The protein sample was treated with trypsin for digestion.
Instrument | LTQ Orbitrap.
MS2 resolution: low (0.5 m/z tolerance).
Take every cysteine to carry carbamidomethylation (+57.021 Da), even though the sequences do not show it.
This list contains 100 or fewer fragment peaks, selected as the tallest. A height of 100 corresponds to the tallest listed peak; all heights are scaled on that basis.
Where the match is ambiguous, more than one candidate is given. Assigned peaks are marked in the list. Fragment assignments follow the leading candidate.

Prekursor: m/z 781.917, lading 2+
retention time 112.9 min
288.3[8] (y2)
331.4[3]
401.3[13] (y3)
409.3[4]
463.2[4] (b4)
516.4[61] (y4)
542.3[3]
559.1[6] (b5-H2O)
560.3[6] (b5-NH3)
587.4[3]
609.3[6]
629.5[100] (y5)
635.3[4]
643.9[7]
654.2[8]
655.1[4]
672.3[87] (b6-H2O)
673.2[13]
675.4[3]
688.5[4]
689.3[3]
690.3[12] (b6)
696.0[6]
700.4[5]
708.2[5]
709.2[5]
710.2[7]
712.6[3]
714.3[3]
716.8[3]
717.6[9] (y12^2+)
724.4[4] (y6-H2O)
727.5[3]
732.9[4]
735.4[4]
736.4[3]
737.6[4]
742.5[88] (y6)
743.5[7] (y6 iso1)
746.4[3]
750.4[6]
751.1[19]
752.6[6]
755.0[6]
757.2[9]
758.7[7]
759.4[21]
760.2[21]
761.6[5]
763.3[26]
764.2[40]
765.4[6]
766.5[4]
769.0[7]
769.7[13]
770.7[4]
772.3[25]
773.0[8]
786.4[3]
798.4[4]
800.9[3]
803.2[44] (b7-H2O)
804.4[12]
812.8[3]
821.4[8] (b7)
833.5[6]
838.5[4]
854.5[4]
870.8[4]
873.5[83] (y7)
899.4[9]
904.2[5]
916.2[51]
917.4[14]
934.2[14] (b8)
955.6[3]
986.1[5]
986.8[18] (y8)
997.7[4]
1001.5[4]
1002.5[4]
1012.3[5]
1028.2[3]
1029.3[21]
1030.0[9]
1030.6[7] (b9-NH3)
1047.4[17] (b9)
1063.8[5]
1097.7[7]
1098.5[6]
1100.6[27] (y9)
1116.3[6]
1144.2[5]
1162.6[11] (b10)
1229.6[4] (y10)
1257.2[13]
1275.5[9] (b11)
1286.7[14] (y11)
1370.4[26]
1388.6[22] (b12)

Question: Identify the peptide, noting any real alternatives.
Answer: EFGENLMILDLIR (firm, 99%)